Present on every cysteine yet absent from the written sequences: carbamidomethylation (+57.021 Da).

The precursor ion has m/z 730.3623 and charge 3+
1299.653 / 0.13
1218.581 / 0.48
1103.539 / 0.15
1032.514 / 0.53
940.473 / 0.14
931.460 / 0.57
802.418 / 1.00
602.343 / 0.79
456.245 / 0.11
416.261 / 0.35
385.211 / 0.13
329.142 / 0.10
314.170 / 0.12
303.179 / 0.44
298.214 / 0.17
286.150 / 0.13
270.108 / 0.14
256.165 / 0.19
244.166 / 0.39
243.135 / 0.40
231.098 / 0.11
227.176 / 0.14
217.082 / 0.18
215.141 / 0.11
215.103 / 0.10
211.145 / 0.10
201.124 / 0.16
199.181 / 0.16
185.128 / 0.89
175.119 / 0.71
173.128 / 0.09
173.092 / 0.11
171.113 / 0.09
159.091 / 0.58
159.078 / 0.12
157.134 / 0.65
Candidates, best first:
* ALLEAASSEVDATEAEWLQR, probability 99%
PTMs: none
Calculated monoisotopic mass: 2188.0648 Da
Explained intensity: 86%
Order not fixed by the main ion series: A1-L2, E4-V10, A15-E16
What each peak is:
y1 175.119
y2 303.179
y3 416.261
y4 602.343
y6 802.418
y7 931.460
y8 1032.514
y9 1103.539
y10 1218.581
b2 185.128
b3 298.214
y2-NH3 286.150
y11-H2O 1299.653
a2 157.134
int(AS) 159.078
int(AT) 173.092
int(LL-CO) 199.181
int(VD) 215.103
int(LE-CO) 215.141
int(SE) 217.082
int(LL) 227.176
int(TE) 231.098
int(LE) 243.135
int(LEA) 314.170
int(LEAA) 385.211
imm(W) 159.091

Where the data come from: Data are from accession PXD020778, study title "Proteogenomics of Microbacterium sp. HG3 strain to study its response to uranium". The biological source of the sample is Microbacterium sp. Digested with trypsin. MS used: Q Exactive HF.